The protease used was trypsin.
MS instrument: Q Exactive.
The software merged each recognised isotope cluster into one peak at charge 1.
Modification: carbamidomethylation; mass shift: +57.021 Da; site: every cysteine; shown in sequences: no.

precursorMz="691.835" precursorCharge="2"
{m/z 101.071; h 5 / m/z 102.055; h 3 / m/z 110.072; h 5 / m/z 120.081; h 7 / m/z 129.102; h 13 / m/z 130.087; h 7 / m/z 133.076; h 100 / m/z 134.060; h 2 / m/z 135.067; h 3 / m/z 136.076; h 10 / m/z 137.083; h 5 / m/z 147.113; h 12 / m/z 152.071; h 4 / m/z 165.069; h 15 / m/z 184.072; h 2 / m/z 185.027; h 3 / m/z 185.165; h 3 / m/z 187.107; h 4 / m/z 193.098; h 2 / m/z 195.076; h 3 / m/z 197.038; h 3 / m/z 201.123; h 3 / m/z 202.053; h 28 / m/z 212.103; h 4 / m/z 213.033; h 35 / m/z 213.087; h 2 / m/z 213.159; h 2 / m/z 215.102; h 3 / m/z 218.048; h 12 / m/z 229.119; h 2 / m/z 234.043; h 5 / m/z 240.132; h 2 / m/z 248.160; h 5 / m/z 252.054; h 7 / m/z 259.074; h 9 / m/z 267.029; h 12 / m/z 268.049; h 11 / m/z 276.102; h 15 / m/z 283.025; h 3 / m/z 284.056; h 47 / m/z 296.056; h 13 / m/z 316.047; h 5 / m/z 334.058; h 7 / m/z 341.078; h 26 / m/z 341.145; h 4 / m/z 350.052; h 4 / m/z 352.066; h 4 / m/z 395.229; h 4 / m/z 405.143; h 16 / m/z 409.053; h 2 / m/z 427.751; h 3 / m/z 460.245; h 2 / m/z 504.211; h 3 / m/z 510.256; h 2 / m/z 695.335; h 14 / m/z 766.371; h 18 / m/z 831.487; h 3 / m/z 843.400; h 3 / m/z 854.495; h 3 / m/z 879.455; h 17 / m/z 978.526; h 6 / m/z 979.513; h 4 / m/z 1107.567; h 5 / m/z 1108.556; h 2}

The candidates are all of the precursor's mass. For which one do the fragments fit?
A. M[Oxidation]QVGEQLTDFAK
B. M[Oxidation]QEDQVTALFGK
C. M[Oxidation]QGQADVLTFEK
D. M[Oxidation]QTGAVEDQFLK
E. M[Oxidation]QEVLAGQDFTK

M[Oxidation]QEVLAGQDFTK, labeled E. Counting the matched b and y ions gives 3 for A, 5 for B, 3 for C, 3 for D and 12 for E.

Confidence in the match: 99%
Interpreted peaks: 101.071 imm Q, 102.055 imm E, 120.081 imm F, 129.102 y1-H2O, 130.087 y1-NH3, 147.113 y1, 212.103 b2-CH4SO, 248.160 y2, 259.074 b2-NH3, 276.102 b2, 341.145 b3-CH4SO, 395.229 y3, 405.143 b3, 504.211 b4, 510.256 y4, 695.335 y6, 766.371 y7, 879.455 y8, 978.526 y9, 1107.567 y10